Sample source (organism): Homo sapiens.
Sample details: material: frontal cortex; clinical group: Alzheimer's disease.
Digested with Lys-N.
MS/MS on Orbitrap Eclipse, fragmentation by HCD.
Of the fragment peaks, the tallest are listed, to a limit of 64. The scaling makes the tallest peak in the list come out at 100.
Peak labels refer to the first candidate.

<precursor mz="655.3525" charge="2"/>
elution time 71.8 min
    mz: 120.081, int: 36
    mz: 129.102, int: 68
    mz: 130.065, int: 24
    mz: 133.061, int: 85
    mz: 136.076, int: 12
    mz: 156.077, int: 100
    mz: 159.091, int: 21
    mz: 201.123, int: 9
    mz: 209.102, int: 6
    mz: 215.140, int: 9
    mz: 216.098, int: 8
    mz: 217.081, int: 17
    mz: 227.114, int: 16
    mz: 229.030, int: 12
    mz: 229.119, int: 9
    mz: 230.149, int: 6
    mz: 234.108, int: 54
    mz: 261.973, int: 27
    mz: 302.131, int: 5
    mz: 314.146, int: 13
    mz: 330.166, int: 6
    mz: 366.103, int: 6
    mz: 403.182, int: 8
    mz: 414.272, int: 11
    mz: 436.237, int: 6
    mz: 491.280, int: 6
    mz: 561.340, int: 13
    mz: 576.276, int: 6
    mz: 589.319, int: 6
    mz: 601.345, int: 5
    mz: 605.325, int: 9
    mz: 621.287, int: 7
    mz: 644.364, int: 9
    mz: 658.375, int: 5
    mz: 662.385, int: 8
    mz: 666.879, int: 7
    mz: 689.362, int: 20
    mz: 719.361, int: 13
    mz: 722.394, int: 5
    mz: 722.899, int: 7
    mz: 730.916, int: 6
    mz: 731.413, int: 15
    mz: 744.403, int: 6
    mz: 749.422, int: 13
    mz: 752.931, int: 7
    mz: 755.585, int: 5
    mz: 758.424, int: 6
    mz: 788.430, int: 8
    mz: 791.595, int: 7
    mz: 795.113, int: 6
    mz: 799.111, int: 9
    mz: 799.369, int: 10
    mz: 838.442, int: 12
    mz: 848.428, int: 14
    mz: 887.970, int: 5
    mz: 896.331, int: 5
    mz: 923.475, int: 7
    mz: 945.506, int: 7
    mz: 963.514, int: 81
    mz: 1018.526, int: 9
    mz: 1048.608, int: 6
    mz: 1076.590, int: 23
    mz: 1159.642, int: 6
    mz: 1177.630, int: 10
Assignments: y1 = 133.061; y2 = 234.108; b2 = 230.149; b4 = 414.272; b5 = 561.340; b6 = 662.385; b7 = 749.422; b9 = 963.514; b10 = 1076.590; b11²⁺ = 589.319; y2-H2O = 216.098; y2-NH3 = 217.081; y3-NH3 = 330.166; b7-H2O = 731.413; b9-H2O = 945.506; b11-H2O = 1159.642; a10 = 1048.608; DL-CO internal = 201.123; TL internal = 215.140; DL internal = 229.119; TSVD internal = 403.182; immonium F = 120.081
Sequence: KTLAFTSVDLTN
Confidence: confident
PTMs: none | Molecular formula: C58H96N14O20 | Explained intensity: 44% | Backbone bonds with an ion: 8 of 11 | Organism: Homo sapiens | Measured neutral mass: 1308.690 Da | Residues the ladder does not order: K1-T2, L3-A4, V8-D9